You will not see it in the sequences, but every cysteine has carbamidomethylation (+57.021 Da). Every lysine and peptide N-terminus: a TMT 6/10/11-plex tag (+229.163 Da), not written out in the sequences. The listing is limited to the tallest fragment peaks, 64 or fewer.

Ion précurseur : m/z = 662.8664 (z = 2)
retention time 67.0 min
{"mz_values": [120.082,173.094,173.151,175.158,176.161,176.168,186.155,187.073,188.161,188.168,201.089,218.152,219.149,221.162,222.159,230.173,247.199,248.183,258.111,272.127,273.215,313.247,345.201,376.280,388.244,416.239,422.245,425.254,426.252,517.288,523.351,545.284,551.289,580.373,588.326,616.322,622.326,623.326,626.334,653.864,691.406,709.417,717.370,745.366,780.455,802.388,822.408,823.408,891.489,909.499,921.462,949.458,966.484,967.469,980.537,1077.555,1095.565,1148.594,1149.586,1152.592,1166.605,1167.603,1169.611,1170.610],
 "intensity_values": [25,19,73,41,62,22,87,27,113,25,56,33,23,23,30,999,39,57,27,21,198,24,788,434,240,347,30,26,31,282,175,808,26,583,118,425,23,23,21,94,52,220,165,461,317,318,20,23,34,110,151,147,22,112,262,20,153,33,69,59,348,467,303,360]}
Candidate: DAEAEGFK (very strong, 99%)
PTMs: only the fixed ones; Elemental formula: C53[13C]8H95N11[15N]2O19; Organism: Desulfitobacterium hafniense
Identified fragments:
- 230.173: intact tag
- 545.284: b3
- 345.201: b1
- 580.373: y3
- 745.366: b5
- 376.280: y1
- 616.322: b4
- 416.239: b2
- 802.388: b6
- 780.455: y5
- 517.288: a3
- 980.537: y7
- 388.244: a2
- 709.417: y4
- 523.351: y2
- 717.370: a5
- 921.462: a7
- 949.458: b7
- 588.326: a4
- 909.499: y6
- 653.864: parent-H2O^2+
- 201.089: internal-AE
- 691.406: y4-H2O
- 891.489: y6-H2O
- 258.111: internal-AEG
- 187.073: internal-EG
- 120.082: F immonium
- 272.127: internal-AEA
- 173.094: internal-AE-CO

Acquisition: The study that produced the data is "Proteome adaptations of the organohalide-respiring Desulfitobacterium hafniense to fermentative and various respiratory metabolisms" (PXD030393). The specimen is from Desulfitobacterium hafniense DCB-2. Sample details: strain: DCB-2; material: cells; extract: OFF-Gel peptide fraction; fraction: 01. Proteins were proteolysed with trypsin. Note that the data were acquired on Orbitrap Fusion Lumos with HCD fragmentation.